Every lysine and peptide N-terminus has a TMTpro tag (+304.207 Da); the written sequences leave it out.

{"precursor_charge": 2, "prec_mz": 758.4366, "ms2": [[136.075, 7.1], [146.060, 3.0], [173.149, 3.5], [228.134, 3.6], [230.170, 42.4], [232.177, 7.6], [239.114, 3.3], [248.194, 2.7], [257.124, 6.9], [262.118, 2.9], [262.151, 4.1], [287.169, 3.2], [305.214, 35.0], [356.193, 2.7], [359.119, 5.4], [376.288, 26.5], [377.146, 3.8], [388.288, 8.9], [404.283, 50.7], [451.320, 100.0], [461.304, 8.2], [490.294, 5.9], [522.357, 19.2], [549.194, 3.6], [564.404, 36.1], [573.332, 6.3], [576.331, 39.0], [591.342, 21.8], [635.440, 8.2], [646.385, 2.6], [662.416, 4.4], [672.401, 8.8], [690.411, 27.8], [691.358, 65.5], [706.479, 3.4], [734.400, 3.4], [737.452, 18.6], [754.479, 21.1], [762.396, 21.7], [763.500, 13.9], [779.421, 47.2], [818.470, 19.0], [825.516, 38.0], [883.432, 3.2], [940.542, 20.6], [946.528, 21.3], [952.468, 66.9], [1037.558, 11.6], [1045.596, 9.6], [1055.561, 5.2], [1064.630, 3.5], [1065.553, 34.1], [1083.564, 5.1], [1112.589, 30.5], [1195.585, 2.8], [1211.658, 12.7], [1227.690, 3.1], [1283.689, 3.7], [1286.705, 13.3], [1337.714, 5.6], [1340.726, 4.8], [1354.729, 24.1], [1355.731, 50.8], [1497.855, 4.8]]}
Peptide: VGDDAW[+3.9949]IK
Certainty: 90%
Not ruled out: none
PTMs: oxidation to kynurenine on W6 | Molecular formula: C56[13C]14H112N12[15N]4O20 | Calculated mass: 1514.8590 Da | Explained intensity: 58% | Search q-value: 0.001 | Protein match: Titin (Ttn, A2ASS6) | Protein's organism: Mus musculus | Measured neutral mass: 1514.859 Da
Fragment annotation: 262.118 int(AW[+3.9949]) | 305.214 intact tag | 359.119 int(GDDA) | 376.288 a(1) | 377.146 int(DAW[+3.9949]) | 404.283 b(1) | 451.320 y(1) | 461.304 b(2) | 564.404 y(2) | 576.331 b(3) | 691.358 b(4) | 734.400 a(5) | 737.452 y(3)-NH3 | 754.479 y(3) | 762.396 b(5) | 825.516 y(4) | 940.542 y(5) | 952.468 b(6) | 1037.558 y(6)-H2O | 1055.561 y(6) | 1065.553 b(7) | 1112.589 y(7)

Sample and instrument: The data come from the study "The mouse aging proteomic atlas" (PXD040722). The biological material was derived from Mus musculus. Sample conditions: strain: C57BL/6J; genotype: wild type; mixed in run: ages 6, 15, 24 and 30 months. Protease: trypsin. Data were collected on Orbitrap Fusion Lumos.